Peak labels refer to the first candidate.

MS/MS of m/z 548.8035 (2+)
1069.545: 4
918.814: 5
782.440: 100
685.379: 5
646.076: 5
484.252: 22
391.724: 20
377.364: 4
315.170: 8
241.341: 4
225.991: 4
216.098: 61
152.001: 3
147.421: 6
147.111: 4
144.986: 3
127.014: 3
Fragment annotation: y1 147.111 | y6 685.379 | y7 782.440 | y7^2 391.724 | b2 216.098 | b3 315.170
Best hit: SQVPPAEQLK - 90%
Theoretical neutral mass: 1095.5924 Da | Precursor mass error: +0.0 ppm | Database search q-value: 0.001 | Protein: Peptidoglycan-recognition protein (LOC113502933, A0A7E5WIG9) | Position in protein: 144-153 | Protein's organism: Trichoplusia ni | Observed mass: 1095.592 Da

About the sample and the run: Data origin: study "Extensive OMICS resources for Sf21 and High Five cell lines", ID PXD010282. Species in the dataset: Spodoptera frugiperda and Trichoplusia ni. Sample conditions: strain: High Five; material: cells; extract: tryptic peptides, high pH reversed-phase prefractionated; method: MaxQuant Andromeda peak list, HCD FTMS. The proteins were cleaved with trypsin. Note that fragments of known charge are reported as if singly charged.